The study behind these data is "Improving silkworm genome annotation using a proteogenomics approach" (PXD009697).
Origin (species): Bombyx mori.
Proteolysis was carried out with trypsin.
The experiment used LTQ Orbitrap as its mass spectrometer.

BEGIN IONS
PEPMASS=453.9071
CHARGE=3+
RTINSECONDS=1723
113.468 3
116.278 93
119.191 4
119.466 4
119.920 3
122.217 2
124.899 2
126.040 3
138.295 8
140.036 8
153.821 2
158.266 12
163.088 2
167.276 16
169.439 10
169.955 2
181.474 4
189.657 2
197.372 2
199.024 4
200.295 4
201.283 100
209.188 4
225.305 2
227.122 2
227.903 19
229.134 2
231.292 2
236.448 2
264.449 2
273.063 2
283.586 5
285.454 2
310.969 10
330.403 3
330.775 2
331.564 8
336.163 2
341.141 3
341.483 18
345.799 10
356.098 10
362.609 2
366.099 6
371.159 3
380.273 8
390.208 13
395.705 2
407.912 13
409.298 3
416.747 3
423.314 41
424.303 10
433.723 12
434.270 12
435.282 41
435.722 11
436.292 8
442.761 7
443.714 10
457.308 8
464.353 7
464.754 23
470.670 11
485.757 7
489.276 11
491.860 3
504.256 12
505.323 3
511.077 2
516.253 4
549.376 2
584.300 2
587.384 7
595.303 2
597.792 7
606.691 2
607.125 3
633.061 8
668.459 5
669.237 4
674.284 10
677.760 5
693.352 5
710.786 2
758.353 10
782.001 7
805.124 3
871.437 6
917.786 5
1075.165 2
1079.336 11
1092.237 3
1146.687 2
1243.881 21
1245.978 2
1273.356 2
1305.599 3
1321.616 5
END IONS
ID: none found
Observed mass: 1358.699 Da